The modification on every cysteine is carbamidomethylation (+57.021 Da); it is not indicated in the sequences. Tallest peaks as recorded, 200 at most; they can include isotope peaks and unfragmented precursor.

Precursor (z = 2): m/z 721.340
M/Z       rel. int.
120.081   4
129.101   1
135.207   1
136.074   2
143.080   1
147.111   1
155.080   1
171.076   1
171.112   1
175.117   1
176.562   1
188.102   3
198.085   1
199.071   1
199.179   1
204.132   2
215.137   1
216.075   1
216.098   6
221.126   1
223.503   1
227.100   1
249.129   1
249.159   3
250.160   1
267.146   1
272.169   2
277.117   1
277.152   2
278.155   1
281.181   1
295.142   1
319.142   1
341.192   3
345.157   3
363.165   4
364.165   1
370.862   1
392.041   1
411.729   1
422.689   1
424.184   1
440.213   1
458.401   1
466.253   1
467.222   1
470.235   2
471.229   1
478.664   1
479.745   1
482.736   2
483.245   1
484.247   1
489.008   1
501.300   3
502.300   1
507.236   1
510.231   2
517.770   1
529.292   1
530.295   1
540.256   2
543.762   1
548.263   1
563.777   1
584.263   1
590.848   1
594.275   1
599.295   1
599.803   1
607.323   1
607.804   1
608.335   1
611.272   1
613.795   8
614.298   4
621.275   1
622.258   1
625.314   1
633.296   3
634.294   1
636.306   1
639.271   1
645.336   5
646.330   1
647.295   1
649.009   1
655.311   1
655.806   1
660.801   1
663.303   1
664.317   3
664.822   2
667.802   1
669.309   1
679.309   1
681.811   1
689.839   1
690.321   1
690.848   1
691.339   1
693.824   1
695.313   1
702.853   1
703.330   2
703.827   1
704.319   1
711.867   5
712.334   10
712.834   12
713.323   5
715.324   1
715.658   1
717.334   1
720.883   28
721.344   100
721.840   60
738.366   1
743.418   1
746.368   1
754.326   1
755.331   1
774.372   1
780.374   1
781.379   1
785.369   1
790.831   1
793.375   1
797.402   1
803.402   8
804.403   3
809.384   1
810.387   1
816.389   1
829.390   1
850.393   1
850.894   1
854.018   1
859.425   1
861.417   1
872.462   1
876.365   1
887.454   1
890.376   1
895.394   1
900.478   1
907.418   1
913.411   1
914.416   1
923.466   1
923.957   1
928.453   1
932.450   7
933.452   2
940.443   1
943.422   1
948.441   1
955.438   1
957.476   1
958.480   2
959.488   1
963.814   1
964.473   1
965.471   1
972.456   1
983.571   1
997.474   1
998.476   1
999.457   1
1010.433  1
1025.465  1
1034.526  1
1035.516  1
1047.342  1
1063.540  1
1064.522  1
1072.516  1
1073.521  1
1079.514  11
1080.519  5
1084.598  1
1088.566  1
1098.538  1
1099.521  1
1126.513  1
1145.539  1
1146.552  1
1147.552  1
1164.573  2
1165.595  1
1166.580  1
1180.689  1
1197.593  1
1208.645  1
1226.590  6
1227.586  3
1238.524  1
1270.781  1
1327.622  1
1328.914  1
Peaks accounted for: 147.111 [y1 +K], 204.132 [y2 +G], 341.192 [y3 +H], 470.235 [y4 +E], 633.296 [y5 +Y], 746.368 [y6 +L], 803.402 [y7 +G], 932.450 [y8 +E], 1079.514 [y9 +F], 540.256 [y9^2], 1226.590 [y10 +F], 613.795 [y10^2], 1327.622 [y11 +T], 664.317 [y11^2], 216.098 [b2 +NT], 363.165 [b3 +F], 510.231 [b4 +F], 639.271 [b5 +E], 809.384 [b7 +GL], 972.456 [b8 +Y], 1238.524 [b10 +EH], 129.101 [y1-18], 914.416 [y8-18], 655.311 [y11-18^2], 655.806 [y11-17^2], 198.085 [b2-18], 199.071 [b2-17], 345.157 [b3-18], 621.275 [b5-18], 622.258 [b5-17], 611.272 [b10-17^2], 188.102 [a2], 712.334 [p-18^2], 712.834 [p-17^2], 721.344 [p^2], 171.112 [int(GL)], 249.159 [int(LY-28)], 277.117 [int(FE)], 277.152 [int(LY)], 295.142 [int(FF)], 424.184 [int(FFE)], 120.081 [immonium F], 136.074 [immonium Y], 250.160 [int(LY-28) 13C], 278.155 [int(LY) 13C], 364.165 [b3 13C], 614.298 [y10^2 13C], 634.294 [y5 13C], 664.822 [y11^2 13C], 721.840 [p^2 13C], 804.403 [y7 13C], 810.387 [b7 13C], 933.452 [y8 13C], 1080.519 [y9 13C], 1227.586 [y10 13C]
Top hit: NTFFEGLYEHGK [0.99]
Formula: C67H92N16O20; Explained intensity: 68%; Observed mass: 1440.665 Da; Stretches of unproven order: none

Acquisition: The sample: run type: standard. The fragmentation method was HCD. Origin: chemical peptide synthesis.